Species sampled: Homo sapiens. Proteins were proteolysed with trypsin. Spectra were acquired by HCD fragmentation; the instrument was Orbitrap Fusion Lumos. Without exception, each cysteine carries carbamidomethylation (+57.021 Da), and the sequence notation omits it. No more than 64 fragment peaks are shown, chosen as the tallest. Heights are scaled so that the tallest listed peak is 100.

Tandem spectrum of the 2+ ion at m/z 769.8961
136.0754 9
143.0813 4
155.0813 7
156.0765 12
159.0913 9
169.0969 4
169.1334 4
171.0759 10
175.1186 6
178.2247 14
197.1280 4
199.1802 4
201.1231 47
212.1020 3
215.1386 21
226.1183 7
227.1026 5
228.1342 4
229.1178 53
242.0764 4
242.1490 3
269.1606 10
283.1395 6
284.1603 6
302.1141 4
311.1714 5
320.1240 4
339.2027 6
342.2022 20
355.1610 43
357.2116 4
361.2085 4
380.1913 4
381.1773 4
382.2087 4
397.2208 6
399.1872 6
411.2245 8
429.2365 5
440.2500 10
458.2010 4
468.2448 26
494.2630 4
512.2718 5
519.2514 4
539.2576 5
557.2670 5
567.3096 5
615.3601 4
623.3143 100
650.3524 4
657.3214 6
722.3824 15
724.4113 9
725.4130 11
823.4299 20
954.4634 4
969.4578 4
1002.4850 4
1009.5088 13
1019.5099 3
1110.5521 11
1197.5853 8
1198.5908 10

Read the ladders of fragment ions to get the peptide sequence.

In neutral form, the 2+ precursor at m/z 769.8961 has a mass of 1537.778 Da.

y fragments, read from the C-terminus, starting with one water and one proton (19.018):
y1 156.0765: +137.0587 = H
y2 269.1606: +113.0841 = L/I
y3 397.2208: +128.0602 = Q
y5 623.3143: +226.0935 = a gap, perhaps E + P
y6 722.3824: +99.0681 = V
y7 823.4299: +101.0475 = T
y8 1009.5088: +186.0789 = W
y9 1110.5521: +101.0433 = T
y10 1197.5853: +87.0332 = S
From: last y ion; to: whole peptide (MH+); difference: 341.20 = residues not identified by this step

b ions: N-terminus first, starting mass one proton (1.007):
b2 229.1178: +228.1105 = a gap, perhaps D + L/I, or E + V, or M + P
b3 342.2022: +113.0844 = L/I
b4 429.2365: +87.0343 = S

Combined: [228.1105]LSTWTV[226.0935]QLH. These steps give only the mass of each gap. Leu and Ile weigh the same, so both are written L.

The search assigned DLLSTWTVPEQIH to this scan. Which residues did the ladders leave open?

- DL: calculated 228.111, observed 228.1105
- PE: calculated 226.095, observed 226.0935
Peptide mass: 1537.778 Da (calculated).

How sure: 99%
Identified fragments:
156.0765: y1
269.1606: y2
397.2208: y3
623.3143: y5
722.3824: y6
823.4299: y7
1009.5088: y8
1110.5521: y9
1197.5853: y10
229.1178: b2
342.2022: b3
429.2365: b4
380.1913: y3-NH3
411.2245: b4-H2O
512.2718: b5-H2O
201.1231: a2
169.1334: int(VP-CO)
197.1280: int(VP)
227.1026: int(PE)
242.1490: int(QI)
355.1610: int(PEQ)
468.2448: int(PEQI)
159.0913: W immonium
1198.5908: y10 isotope